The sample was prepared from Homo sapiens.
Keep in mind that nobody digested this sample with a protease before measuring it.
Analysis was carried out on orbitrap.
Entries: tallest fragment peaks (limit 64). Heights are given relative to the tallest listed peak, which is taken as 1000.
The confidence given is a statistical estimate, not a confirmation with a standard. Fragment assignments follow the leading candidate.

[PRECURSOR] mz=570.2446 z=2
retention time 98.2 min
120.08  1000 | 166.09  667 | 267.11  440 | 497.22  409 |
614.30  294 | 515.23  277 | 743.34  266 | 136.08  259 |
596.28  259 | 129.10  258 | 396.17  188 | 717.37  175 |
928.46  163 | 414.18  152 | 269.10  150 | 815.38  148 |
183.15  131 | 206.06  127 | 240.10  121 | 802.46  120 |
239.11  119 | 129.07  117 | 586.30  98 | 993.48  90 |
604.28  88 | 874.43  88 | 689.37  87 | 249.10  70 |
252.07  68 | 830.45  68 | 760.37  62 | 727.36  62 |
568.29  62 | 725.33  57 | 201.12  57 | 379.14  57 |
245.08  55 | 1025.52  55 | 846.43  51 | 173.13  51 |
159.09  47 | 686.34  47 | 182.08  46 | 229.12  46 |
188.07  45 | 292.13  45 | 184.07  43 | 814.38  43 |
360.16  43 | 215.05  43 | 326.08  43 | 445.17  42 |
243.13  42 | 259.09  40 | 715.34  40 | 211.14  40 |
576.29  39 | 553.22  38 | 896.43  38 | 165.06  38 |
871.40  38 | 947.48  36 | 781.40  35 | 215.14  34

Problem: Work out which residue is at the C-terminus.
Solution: F = phenylalanine.

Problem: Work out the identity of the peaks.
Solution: [(166.09, "y1 +F"), (269.10, "y2 +C"), (267.11, "b2 +HE"), (414.18, "b3 +F"), (515.23, "b4 +T"), (614.30, "b5 +V"), (743.34, "b6 +E"), (871.40, "b7 +Q"), (379.14, "y3-H2O"), (249.10, "b2-H2O"), (396.17, "b3-H2O"), (497.22, "b4-H2O"), (596.28, "b5-H2O"), (725.33, "b6-H2O"), (239.11, "a2"), (586.30, "a5"), (715.34, "a6"), (173.13, "internal TV-CO"), (201.12, "internal TV"), (229.12, "internal VE"), (120.08, "imm. F")]

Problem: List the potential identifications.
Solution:
1) HEFTVEQCF | 99%

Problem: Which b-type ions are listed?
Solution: b2, b3, b4, b5, b6 and b7.

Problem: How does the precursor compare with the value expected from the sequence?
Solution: Theory gives m/z 570.2449; the error is then -0.6 ppm.